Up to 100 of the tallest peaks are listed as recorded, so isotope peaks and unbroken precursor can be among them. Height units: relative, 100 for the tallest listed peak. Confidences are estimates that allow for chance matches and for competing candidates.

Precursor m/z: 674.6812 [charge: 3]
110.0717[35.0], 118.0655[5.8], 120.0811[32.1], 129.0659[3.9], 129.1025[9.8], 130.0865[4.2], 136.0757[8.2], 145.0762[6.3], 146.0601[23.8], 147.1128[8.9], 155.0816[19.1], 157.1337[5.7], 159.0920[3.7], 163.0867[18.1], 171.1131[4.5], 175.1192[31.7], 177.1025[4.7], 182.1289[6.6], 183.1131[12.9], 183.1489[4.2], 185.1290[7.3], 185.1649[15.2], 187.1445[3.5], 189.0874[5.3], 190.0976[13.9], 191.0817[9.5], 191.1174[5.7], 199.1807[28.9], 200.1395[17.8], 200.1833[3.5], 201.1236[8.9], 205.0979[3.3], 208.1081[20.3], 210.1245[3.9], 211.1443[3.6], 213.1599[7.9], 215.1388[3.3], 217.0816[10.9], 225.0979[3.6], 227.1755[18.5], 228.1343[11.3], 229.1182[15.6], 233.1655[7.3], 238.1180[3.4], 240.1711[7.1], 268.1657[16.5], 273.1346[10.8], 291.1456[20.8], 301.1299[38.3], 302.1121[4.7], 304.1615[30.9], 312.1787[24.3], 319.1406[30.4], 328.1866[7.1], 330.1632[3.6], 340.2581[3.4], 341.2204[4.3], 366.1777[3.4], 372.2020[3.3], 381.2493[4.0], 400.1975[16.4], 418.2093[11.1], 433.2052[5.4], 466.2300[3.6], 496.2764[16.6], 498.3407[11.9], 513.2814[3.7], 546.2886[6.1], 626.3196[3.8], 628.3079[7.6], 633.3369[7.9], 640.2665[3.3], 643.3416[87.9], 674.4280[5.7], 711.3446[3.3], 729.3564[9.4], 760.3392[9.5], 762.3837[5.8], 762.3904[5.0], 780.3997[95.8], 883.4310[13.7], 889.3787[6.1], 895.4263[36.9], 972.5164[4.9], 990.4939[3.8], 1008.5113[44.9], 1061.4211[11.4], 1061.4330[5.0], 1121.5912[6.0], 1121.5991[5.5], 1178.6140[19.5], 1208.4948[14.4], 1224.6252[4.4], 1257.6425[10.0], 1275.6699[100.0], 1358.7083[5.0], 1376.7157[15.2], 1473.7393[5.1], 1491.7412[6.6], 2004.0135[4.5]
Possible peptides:
  W(kyn)QVIDTPGILDHPLEER (85%)
  QW(kyn)VIDTPGILDHPLEER (5%)
The order of two neighbouring residues is in doubt.
Molecular formula: C90H140N24O29
Precursor mass error: -0.0 ppm
Explained intensity: 72%
Backbone bonds with an ion: 15 of 16
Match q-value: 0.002
Peak labels (first sequence): 110.0717 (imm. H); 155.0816 (int PG); 159.0920 (imm. W); 163.0867 (a1); 171.1131 (int GI); 175.1192 (y1); 183.1489 (int PL-CO); 185.1649 (int VI-CO); 189.0874 (int DT-CO); 199.1807 (int IL-CO); 200.1395 (int QV-CO); 200.1833 (int IL-CO M+1); 201.1236 (int ID-CO); 211.1443 (int PL); 213.1599 (int VI); 217.0816 (int DT); 227.1755 (int IL); 228.1343 (int QV); 229.1182 (int ID); 268.1657 (int PGI); 291.1456 (a2); 301.1299 (b2-H2O); 302.1121 (b2-NH3); 304.1615 (y2); 319.1406 (b2); 328.1866 (int VID); 330.1632 (int IDT); 341.2204 (int QVI); 366.1777 (int LDH); 381.2493 (int PGIL); 400.1975 (b3-H2O); 418.2093 (b3); 433.2052 (y3); 496.2764 (int PGILD); 513.2814 (b4-H2O); 546.2886 (y4); 626.3196 (y5-NH3); 628.3079 (b5-H2O); 633.3369 (int PGILDH); 643.3416 (y5); 729.3564 (b6-H2O); 762.3904 (y6-H2O); 780.3997 (y6); 883.4310 (b8-H2O); 895.4263 (y7); 990.4939 (y8-H2O); 1008.5113 (y8); 1121.5912 (y9); 1178.6140 (y10); 1224.6252 (b11-H2O); 1275.6699 (y11); 1358.7083 (y12-H2O); 1376.7157 (y12); 1473.7393 (y13-H2O); 1491.7412 (y13)

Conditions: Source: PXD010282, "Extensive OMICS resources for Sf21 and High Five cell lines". Organisms in this study: Spodoptera frugiperda and Trichoplusia ni. Digestion: trypsin. The software merged each recognised isotope cluster into one peak at charge 1.